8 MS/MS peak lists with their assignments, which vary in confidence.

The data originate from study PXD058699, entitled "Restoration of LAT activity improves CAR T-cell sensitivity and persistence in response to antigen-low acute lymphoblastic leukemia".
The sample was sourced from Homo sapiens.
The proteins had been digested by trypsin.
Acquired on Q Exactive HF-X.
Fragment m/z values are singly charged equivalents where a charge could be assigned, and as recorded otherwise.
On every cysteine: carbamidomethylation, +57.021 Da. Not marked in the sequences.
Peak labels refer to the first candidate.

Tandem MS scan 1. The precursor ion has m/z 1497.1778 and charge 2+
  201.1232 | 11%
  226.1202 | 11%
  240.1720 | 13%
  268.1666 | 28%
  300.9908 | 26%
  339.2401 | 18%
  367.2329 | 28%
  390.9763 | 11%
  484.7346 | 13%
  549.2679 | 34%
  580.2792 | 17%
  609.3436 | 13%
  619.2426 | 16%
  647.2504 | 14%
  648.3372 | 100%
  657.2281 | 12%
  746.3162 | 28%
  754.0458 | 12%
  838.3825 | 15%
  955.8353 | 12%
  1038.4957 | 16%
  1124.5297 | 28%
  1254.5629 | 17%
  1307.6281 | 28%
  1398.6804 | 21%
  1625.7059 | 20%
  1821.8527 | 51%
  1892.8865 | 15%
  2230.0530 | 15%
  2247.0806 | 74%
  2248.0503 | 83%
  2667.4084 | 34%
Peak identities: y(5) at 580.28; y(9) at 1038.50; y(11) at 1254.56; y(15) at 1625.71; y(17) at 1821.85; y(18) at 1892.89; y(21) at 2248.05; y(21) 2+ at 1124.53; y(25) 2+ at 1307.63; b(6) at 647.25; b(7) at 746.32; y(21)-H2O at 2230.05; b(6)-H3PO4 at 549.27; b(7)-H3PO4 at 648.34; internal SL at 201.12; internal PGI at 268.17
Best candidate: S(ph)PDPGIVPQ(deam)EAPVGNSLSELSEENFDGK (confidence 55%); else S(ph)PDPGIVPQEAPVGNSLSELSEENFDGK isolated at M+1 (confidence 30%)
Protein: Protein transport protein Sec16A (SEC16A, O15027)

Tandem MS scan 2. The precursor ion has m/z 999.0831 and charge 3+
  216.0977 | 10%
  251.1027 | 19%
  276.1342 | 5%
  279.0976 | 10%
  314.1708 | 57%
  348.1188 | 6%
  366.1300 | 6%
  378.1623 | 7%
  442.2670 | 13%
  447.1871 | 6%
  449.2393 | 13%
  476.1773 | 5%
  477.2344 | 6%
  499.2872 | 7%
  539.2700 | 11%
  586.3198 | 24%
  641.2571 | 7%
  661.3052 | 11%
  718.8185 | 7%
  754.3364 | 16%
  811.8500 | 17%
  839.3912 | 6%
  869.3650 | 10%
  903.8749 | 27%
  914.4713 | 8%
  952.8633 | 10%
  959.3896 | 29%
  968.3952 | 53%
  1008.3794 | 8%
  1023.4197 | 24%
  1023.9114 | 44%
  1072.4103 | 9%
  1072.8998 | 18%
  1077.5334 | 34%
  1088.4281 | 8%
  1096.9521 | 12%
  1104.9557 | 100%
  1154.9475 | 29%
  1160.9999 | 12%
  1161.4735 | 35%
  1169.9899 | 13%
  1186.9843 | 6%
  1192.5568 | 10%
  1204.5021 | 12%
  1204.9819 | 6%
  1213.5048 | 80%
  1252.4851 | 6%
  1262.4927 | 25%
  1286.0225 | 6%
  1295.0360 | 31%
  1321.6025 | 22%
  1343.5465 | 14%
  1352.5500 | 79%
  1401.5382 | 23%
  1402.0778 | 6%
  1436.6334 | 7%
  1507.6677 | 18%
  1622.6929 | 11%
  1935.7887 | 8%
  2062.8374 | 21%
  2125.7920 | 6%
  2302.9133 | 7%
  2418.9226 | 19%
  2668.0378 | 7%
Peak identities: y(12) at 1321.60; y(12) 2+ at 661.31; y(13) at 1436.63; y(13) 2+ at 718.82; y(14) at 1507.67; y(14) 2+ at 754.34; y(15) at 1622.69; y(15) 2+ at 811.85; b(17) 2+ at 1023.42
Best candidate: LPSHS(ph)FEIDHEDADKDEDTTSHSSSK isolated at M+1 (confidence 50%); else LPS(ph)HSFEIDHEDADKDEDTTSHSSSK isolated at M+1 (confidence 40%)
Protein: Dedicator of cytokinesis protein 10 (DOCK10, Q96BY6)

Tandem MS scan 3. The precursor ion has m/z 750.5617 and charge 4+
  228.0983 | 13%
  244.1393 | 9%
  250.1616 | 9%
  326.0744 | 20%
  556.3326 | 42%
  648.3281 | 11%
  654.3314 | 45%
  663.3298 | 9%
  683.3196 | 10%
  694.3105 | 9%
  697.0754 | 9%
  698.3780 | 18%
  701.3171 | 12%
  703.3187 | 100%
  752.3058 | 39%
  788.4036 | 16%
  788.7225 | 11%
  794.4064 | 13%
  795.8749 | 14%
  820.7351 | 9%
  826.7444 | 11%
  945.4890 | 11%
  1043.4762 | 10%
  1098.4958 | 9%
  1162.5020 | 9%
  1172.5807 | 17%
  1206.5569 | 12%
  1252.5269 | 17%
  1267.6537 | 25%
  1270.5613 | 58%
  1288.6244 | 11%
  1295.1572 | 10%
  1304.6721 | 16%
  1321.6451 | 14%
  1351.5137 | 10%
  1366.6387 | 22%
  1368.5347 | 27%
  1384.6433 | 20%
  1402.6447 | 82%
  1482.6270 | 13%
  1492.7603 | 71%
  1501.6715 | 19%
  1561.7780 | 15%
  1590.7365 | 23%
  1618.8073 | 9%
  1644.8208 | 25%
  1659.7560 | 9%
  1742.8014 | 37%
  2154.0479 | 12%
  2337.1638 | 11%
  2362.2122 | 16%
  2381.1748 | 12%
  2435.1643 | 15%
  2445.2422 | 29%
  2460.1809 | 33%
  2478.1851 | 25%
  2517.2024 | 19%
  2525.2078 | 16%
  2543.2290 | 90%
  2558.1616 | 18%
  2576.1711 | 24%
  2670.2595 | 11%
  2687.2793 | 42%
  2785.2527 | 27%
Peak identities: y(4) at 556.33; y(11) 2+ at 683.32; y(13) at 1590.74; y(13) 2+ at 795.87; b(3) at 326.07; y(11)-H3PO4 at 1267.65; y(13)-H3PO4 at 1492.76; y(14)-H3PO4 at 1659.76; y(22)-H3PO4 at 2576.17; b(3)-H3PO4 at 228.10; b(10)-H3PO4 at 1043.48
Best candidate: S(ph)GTPPRQGS(ph)ITS(ph)PQANEQSVT(ph)PQRR (confidence 30%); else SGT(ph)PPRQGS(ph)ITS(ph)PQANEQSVT(ph)PQRR (confidence 25%); else SGT(ph)PPRQGS(ph)ITS(ph)PQANEQS(ph)VTPQRR (confidence 10%); else S(ph)GTPPRQGS(ph)ITS(ph)PQANEQS(ph)VTPQRR (confidence 10%)

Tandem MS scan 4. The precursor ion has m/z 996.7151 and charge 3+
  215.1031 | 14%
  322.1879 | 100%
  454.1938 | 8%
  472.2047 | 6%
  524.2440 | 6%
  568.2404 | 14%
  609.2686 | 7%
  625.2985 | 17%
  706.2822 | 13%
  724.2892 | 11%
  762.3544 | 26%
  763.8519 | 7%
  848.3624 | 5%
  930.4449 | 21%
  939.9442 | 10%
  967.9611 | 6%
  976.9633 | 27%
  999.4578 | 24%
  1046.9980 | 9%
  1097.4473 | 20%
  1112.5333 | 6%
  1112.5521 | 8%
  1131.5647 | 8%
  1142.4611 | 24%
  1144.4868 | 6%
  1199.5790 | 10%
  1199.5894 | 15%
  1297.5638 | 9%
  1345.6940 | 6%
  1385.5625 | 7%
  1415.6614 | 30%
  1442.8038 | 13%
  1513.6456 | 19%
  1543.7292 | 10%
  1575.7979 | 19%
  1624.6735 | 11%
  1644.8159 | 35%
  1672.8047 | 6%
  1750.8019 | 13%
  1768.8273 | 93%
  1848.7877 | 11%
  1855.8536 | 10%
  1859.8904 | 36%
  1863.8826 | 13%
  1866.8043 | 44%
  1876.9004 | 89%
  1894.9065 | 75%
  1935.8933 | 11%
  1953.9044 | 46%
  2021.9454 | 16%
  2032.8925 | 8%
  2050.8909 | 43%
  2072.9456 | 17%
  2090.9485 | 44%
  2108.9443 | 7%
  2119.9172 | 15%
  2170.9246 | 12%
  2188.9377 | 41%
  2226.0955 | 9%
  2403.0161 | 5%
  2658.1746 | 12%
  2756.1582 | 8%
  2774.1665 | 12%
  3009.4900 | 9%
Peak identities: y(2) at 322.19; y(4) at 524.24; y(5) at 625.30; y(6) at 762.35; y(8) at 930.44; y(9) at 1097.45; y(11) at 1297.56; y(13) at 1513.65; y(16) at 1866.80; y(18) at 2050.89; b(2) at 215.10; y(9)-H3PO4 at 999.46; y(10)-H3PO4 at 1112.55; y(11)-H3PO4 at 1199.58; y(13)-H3PO4 at 1415.66; y(14)-H3PO4 at 1543.73; y(14)-NH3 at 1624.67; y(16)-H3PO4 at 1768.83; y(16)-H2O at 1848.79; y(17)-H3PO4 at 1855.85; y(18)-H2O at 2032.89; y(18)-H3PO4 2+ at 976.96; y(19)-H3PO4 at 2119.92; b(5)-H3PO4 at 472.20; internal PAHTSD at 609.27
Best candidate: VDSS(ph)TNSS(ph)PSPQQSESLS(ph)PAHTSDFR (confidence 50%); else VDSSTNS(ph)S(ph)PSPQQSESLS(ph)PAHTSDFR (confidence 30%); else VDSS(ph)TNS(ph)SPSPQQSESLS(ph)PAHTSDFR (confidence 5%); else VDS(ph)STNS(ph)SPSPQQSESLS(ph)PAHTSDFR (confidence 5%)
Protein: B-cell CLL/lymphoma 7 protein family member B (BCL7B, Q9BQE9)

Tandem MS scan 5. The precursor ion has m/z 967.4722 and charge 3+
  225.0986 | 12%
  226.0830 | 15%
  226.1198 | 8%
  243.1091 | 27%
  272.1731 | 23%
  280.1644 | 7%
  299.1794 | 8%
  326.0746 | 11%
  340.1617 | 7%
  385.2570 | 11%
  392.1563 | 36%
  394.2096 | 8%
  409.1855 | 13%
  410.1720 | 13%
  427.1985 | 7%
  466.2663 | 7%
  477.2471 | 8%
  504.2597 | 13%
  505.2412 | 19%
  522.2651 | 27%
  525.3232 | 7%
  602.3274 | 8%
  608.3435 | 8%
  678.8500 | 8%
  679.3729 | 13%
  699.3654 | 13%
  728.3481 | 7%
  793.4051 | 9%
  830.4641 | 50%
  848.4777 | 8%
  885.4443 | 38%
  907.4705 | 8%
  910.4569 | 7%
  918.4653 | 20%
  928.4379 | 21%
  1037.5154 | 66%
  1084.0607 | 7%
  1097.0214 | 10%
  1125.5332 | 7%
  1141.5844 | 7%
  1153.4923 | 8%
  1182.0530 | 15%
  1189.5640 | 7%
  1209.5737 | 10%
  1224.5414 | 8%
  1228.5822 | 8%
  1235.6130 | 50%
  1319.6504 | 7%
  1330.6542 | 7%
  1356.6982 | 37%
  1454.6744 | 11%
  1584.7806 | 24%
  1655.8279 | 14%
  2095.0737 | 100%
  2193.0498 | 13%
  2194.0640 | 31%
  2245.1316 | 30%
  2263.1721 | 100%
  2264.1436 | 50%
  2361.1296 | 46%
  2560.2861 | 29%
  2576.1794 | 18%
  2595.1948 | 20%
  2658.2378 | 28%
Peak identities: y(2) at 272.17; y(3) at 385.26; y(8) at 928.44; y(11) at 1228.58; y(13) at 1454.67; y(21) at 2193.05; y(21) 2+ at 1097.02; y(23) at 2361.13; b(2) at 243.11; b(3) at 340.16; b(4) at 427.20; y(5)-H3PO4 at 525.32; y(8)-H3PO4 at 830.46; y(13)-H3PO4 at 1356.70; y(13)-H3PO4 2+ at 678.85; y(16)-H3PO4 at 1584.78; y(21)-H3PO4 at 2095.07; y(23)-H3PO4 at 2263.17; y(26)-H3PO4 at 2560.29; b(2)-H2O at 225.10; b(2)-NH3 at 226.08; b(4)-H2O at 409.19; b(4)-NH3 at 410.17; b(5)-H2O at 522.27; b(17)-NH3 at 1655.83; b(25)-H3PO4 2+ at 1209.57; internal PQ at 226.12; internal T(ph)LP at 392.16; internal PAPQ at 394.21; internal PSLPA at 466.27; internal PAPQTL at 608.34; y(21) iso1 at 2194.06
Best candidate: QNPSLPAPQTLAGGNPETAQPHAGT(ph)LPR (confidence 90%)
Error: -1.0 ppm; Protein: Rho GTPase-activating protein 17 (ARHGAP17, Q68EM7); Stretches of unproven order: Q1-N2, P6-A7, P8-N15, P16-E17, T18-Q20, P21-T25, P27-R28

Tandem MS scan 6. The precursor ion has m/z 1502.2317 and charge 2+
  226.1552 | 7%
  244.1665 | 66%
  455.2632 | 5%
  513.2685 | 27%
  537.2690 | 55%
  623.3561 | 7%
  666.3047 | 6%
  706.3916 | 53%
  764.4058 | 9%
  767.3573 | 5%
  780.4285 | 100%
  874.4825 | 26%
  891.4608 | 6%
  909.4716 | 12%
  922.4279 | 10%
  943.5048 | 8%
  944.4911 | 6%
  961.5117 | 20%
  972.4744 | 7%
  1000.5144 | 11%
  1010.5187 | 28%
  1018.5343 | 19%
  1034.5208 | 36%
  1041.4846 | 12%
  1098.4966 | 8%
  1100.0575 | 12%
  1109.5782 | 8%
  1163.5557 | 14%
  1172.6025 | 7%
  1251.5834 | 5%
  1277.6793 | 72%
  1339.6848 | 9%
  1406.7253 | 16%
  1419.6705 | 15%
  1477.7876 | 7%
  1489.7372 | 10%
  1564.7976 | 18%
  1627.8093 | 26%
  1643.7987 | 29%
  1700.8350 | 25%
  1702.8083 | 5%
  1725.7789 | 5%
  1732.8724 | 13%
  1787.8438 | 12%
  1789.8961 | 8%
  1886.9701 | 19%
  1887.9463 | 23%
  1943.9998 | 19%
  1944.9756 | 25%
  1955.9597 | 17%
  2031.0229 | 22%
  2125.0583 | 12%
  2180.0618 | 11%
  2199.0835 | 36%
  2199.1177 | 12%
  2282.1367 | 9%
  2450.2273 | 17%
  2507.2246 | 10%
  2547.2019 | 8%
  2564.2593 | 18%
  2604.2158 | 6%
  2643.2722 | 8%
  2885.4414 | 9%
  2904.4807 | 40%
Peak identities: y(2) at 244.17; y(5) at 513.27; y(8) at 780.43; y(9) at 909.47; y(10) at 1010.52; y(11) at 1109.58; y(13) at 1277.68; y(14) at 1406.73; y(16) at 1564.80; y(18) at 1732.87; y(19) at 1789.90; y(20) at 1886.97; y(21) at 1944.00; y(22) at 2031.02; y(24) at 2199.08; y(24) 2+ at 1100.06; b(6) at 455.26; b(8) at 623.36; b(11) at 972.47; b(20) at 1725.78; b(29) at 2547.20; y(2)-H2O at 226.16; y(9)-H2O at 891.46; y(25)-H3PO4 at 2282.14; y(27)-H3PO4 at 2450.23; y(28)-H3PO4 at 2507.22; y(29)-H3PO4 at 2564.26; b(9)-H3PO4 at 706.39; b(11)-H3PO4 at 874.48; b(12)-H3PO4 at 961.51; b(12)-H2O at 1041.48; b(13)-H3PO4 at 1018.53; b(13)-H2O at 1098.50; b(15)-H3PO4 at 1172.60; b(20)-H3PO4 at 1627.81; b(25)-H3PO4 at 2125.06; internal PGLGPD at 537.27
Best candidate: AGVLGGPAT(ph)PASGPGPASAEPAVTEPGLGPDPK isolated at M+1 (confidence 99%)
Protein: DNA methyltransferase 1-associated protein 1 (DMAP1, Q9NPF5); Stretches of unproven order: A1-G6, P7-A8, P10-A11, P16-A17, S18-A19, P21-A22, P26-L28, P30-D31, P32-K33

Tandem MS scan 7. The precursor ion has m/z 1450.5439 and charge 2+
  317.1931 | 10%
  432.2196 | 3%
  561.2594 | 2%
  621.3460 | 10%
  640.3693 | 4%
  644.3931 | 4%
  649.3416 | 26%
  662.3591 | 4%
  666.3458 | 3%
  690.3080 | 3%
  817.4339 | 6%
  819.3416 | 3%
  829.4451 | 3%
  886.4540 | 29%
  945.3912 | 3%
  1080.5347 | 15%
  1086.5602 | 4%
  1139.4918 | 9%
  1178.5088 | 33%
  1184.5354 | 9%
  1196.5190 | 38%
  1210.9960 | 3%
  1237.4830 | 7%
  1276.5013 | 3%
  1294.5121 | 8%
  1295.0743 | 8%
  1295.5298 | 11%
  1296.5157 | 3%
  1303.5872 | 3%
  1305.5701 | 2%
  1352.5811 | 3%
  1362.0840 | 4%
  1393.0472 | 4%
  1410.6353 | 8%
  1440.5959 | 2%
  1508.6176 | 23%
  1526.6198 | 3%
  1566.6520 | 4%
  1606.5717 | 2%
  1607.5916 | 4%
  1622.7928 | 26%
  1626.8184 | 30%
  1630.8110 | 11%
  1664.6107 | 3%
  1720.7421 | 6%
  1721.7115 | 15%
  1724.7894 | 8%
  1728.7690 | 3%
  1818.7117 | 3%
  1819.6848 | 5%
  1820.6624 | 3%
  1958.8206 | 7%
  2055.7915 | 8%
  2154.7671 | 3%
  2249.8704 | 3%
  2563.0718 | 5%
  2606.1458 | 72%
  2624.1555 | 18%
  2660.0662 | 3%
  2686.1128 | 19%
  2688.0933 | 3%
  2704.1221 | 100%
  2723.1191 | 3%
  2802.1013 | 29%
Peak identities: y(3) at 317.19; y(4) at 432.22; y(5) at 561.26; y(6) at 690.31; y(7) at 819.34; y(11) at 1237.48; y(12) at 1294.51; b(8) at 649.34; b(10) at 817.43; b(17) at 1606.57; y(9)-H3PO4 at 945.39; y(11)-H3PO4 at 1139.49; y(12)-H3PO4 at 1196.52; y(12)-H2O at 1276.50; y(14)-H3PO4 at 1440.60; y(15)-H3PO4 at 1607.59; y(16)-H3PO4 at 1664.61; y(18)-H3PO4 at 1818.71; y(27)-H3PO4 at 2660.07; b(11)-H3PO4 at 886.45; b(17)-H3PO4 at 1508.62; a(8) at 621.35
Best candidate: AAAAGLGHPAS(ph)PGGS(ph)EDGPPGS(ph)EEEDAAR (confidence 95%)
Error: -0.1 ppm; Protein: AT-rich interactive domain-containing protein 3A (ARID3A, Q99856); Stretches of unproven order: A1-H8, P9-A10, S11-D17, P19-S22, A27-R29

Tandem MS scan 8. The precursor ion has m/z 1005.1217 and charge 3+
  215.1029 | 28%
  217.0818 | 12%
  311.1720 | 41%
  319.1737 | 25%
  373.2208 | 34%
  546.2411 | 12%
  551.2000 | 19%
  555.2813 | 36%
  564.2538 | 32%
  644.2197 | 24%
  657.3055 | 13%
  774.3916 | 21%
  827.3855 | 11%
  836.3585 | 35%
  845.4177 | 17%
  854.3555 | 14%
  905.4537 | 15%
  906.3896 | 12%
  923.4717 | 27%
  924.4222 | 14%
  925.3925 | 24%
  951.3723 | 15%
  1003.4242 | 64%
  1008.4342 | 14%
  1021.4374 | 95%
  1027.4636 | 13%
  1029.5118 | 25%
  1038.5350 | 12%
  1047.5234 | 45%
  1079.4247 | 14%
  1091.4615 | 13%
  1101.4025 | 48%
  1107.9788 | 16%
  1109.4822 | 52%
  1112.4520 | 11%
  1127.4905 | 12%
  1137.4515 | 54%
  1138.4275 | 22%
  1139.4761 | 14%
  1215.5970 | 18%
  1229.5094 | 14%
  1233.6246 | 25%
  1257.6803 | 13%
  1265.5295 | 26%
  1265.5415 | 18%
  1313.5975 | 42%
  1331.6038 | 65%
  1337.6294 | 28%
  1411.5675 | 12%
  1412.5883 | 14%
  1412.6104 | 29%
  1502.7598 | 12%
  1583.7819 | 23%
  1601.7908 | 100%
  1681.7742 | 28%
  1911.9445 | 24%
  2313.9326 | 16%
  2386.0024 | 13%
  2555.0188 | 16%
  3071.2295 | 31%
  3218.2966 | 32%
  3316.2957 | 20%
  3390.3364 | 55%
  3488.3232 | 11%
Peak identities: y(3) at 373.22; y(9) at 1021.44; y(12) at 1331.60; b(6) at 644.22; b(8) at 854.36; b(9) at 925.39; b(11) at 1127.49; b(11) 2+ at 564.25; b(13) at 1337.63; b(16) at 1681.77; y(9)-H2O at 1003.42; y(12)-H3PO4 at 1233.62; y(12)-H2O at 1313.60; y(12)-H2O 2+ at 657.31; b(6)-H3PO4 at 546.24; b(10)-H2O at 1008.43; b(11)-H3PO4 at 1029.51; b(11)-H2O at 1109.48; b(16)-H3PO4 at 1583.78; internal SE at 217.08; internal PVN at 311.17; internal PLSQE at 555.28
Best candidate: HGGS(ph)PQPLATTPLSQEPVNPPSEAS(ph)PTR isolated at M+1 (confidence 60%); else HGGSPQPLATTPLSQEPVNPPS(ph)EAS(ph)PTR isolated at M+1 (confidence 25%); else HGGS(ph)PQPLATTPLSQEPVNPPS(ph)EASPTR isolated at M+1 (confidence 5%)
Protein: Serine/arginine repetitive matrix protein 2 (SRRM2, Q9UQ35)